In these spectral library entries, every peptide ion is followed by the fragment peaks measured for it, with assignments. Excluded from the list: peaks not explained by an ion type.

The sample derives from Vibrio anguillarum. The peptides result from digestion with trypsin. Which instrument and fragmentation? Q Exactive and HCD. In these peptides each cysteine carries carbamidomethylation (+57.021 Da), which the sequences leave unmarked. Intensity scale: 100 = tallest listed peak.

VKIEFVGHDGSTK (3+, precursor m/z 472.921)
<peaks>
	110.072/16 imm. H
	120.081/10 imm. F
	129.102/100 y1-H2O
	130.086/7 y1-NH3
	147.113/9 y1
	228.171/6 b2
	322.654/4 y6^2
	351.165/4 y7^2
	390.203/4 internal IEF
	392.214/5 y4
	400.698/3 y8^2
	439.897/4 y12^3
	507.241/6 y5
	529.750/5 y10-H2O^2
	538.755/3 y10^2
	595.297/4 y11^2
	644.299/3 y6
	701.322/11 y7
	800.390/4 y8
	947.459/4 y9
</peaks>
Confidence: 0.99